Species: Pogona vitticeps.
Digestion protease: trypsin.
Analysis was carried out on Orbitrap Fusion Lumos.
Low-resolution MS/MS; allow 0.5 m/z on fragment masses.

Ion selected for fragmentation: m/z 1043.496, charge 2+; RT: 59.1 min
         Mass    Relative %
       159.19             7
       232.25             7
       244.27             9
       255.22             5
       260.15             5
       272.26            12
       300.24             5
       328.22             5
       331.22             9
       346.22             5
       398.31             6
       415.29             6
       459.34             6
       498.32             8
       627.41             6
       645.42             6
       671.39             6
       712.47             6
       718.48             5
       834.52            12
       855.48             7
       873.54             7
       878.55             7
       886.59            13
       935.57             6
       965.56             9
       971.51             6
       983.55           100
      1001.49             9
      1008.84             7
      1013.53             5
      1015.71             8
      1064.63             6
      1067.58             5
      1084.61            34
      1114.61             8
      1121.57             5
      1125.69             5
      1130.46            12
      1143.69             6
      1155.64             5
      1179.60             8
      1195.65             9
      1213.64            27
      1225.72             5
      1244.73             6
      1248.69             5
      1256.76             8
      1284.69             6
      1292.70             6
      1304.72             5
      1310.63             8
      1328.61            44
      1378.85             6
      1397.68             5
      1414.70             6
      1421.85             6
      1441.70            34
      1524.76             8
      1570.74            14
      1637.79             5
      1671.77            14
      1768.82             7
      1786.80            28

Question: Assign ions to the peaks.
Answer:
y9 983.55
y12 1328.61
y13 1441.70
y10 1084.61
y16 1786.80
y11 1213.64
y14 1570.74
y15 1671.77
y8 886.59
a2 272.26
y9-H2O 965.56
y11-H2O 1195.65
b13 1524.76
b4-H2O 498.32
y12-H2O 1310.63
b7 873.54
b7-H2O 855.48
y16-H2O 1768.82
b5 645.42
y13-H2O++ 712.47
b3 415.29
b5-H2O 627.41
b2 300.24
y10-NH3 1067.58
y6 718.48

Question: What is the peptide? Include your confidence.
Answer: WLDTELDETPPARPVTDM 99%

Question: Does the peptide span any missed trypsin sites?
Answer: Missed cleavages: none.

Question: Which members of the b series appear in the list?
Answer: b2, b3, b5, b7 and b13.